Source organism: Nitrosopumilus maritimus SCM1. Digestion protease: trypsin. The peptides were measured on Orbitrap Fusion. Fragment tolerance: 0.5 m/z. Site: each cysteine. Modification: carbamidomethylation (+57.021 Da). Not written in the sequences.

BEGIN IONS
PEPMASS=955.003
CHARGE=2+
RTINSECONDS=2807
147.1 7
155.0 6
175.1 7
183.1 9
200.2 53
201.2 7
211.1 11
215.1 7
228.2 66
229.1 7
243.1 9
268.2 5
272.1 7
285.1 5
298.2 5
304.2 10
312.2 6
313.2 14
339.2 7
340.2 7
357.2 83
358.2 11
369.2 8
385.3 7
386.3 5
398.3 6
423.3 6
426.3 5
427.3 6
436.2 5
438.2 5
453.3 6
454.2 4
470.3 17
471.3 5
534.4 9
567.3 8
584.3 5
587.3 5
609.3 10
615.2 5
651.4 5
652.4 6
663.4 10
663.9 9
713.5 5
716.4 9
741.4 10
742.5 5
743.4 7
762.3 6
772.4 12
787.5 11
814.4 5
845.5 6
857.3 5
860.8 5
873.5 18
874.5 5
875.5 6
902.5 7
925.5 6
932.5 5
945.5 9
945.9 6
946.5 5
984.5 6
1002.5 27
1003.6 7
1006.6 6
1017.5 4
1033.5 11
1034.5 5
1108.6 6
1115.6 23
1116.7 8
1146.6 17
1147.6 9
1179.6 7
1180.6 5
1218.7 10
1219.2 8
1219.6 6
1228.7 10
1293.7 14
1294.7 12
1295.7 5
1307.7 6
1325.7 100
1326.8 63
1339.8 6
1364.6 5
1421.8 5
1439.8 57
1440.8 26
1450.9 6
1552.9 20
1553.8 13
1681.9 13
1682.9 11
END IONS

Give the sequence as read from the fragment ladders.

Since the precursor at m/z 955.003 has charge 2+, its neutral mass is 1907.991 Da.

y series (read from the C-terminus; start 19.018, water plus a proton):
y1 147.1: +128.1 = K/Q
y3 423.3: +276.2 = a gap (could be E + F, or E + M(+15.99), or L/I + Y, in either order)
y? 609.3: +186.0 = a gap (could be W, or A + D, or E + G, or S + V, in either order)
y? 772.4: +163.1 = Y
y? 873.5: +101.1 = T
y? 1002.5: +129.0 = E
y? 1115.6: +113.1 = L/I
y? 1228.7: +113.1 = L/I
y? 1325.7: +97.0 = P
y? 1439.8: +114.1 = N
y? 1552.9: +113.1 = L/I
y? 1681.9: +129.0 = E
Mass difference, last y ion to MH+: 227.1 = a gap (could be A + R, or K/Q + V, or L/I + N, in either order)

b series (read from the N-terminus; start 1.007, a proton):
b2 228.2: +227.2 = a gap (could be A + R, or K/Q + V, or L/I + N, in either order)
b3 357.2: +129.0 = E
b4 470.3: +113.1 = L/I
b5 584.3: +114.0 = N

Reading, N- to C-terminus: <227.2>ELNPLLETY<186.0><276.2>(K/Q) (unresolved stretches are given as masses). I and L are not distinguished.

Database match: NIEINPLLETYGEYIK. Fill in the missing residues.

NI accounts for the 227.2 gap (calc. 227.127).
GE accounts for the 186.0 gap (calc. 186.064).
YI accounts for the 276.2 gap (calc. 276.147).
Its calculated mass is 1907.988 Da, and the precursor gives 1907.991.

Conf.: confident
Matched peaks: 147.1: y1+, 423.3: y3+, 609.3: y5+, 772.4: y6+, 873.5: y7+, 1002.5: y8+, 1115.6: y9+, 1228.7: y10+, 1325.7: y11+, 1439.8: y12+, 1552.9: y13+, 1681.9: y14+, 228.2: b2+, 357.2: b3+, 470.3: b4+, 584.3: b5+, 243.1: y2-NH3+, 534.4: y4-H2O+, 984.5: y8-H2O+, 1307.7: y11-H2O+, 1421.8: y12-H2O+, 211.1: b2-NH3+, 339.2: b3-H2O+, 340.2: b3-NH3+, 453.3: b4-NH3+, 567.3: b5-NH3+, 663.4: b6-H2O+, 1339.8: b12-H2O+, 200.2: a2+, 358.2: b3+ M+1, 471.3: b4+ M+1, 874.5: y7+ M+1, 1003.6: y8+ M+1, 1116.7: y9+ M+1, 1326.8: y11+ M+1, 1440.8: y12+ M+1, 1553.8: y13+ M+1, 1682.9: y14+ M+1